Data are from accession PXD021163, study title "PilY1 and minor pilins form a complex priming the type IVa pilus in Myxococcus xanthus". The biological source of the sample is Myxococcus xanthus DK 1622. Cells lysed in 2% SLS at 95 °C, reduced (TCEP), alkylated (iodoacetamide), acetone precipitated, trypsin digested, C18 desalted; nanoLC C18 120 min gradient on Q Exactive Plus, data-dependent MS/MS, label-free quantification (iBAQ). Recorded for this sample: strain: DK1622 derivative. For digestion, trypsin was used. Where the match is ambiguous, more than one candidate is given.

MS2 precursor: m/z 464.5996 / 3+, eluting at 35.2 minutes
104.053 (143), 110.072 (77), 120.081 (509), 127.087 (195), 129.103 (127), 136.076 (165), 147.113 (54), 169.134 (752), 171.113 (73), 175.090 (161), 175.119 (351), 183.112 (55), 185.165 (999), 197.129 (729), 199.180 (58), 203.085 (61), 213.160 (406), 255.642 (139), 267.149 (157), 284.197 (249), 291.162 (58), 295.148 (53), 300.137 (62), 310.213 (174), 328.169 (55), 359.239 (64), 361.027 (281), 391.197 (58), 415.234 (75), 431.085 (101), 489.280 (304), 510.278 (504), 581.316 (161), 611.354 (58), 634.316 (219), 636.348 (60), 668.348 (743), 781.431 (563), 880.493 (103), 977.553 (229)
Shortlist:
1. LVAMPVISAPTHR - 0.99
PTMs: none
Elemental formula: C62H106N18O16S
Calculated mass: 1390.7755 Da
Backbone bonds with an ion: 9 of 12
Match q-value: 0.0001
Species: Myxococcus xanthus
Stretches of unproven order: L1-V2, P10-H12
Fragment annotation:
104.053 143 imm M
110.072 77 imm H
120.081 509 none
127.087 195 none
129.103 127 none
136.076 165 none
147.113 54 none
169.134 752 internal PV-CO
171.113 73 internal VA
175.090 161 internal AM-CO
175.119 351 y1
183.112 55 none
185.165 999 a2
197.129 729 internal PV
199.180 58 none
203.085 61 internal AM
213.160 406 b2
255.642 139 y4^2+
267.149 157 none
284.197 249 b3
291.162 58 y5^2+
295.148 53 y2-NH3
300.137 62 internal AMP
310.213 174 internal PVI
328.169 55 internal MPV
359.239 64 none
361.027 281 none
391.197 58 none
415.234 75 b4
431.085 101 none
489.280 304 y9^2+
510.278 504 y4
581.316 161 y5
611.354 58 b6
634.316 219 none
636.348 60 none
668.348 743 y6
781.431 563 y7
880.493 103 y8
977.553 229 y9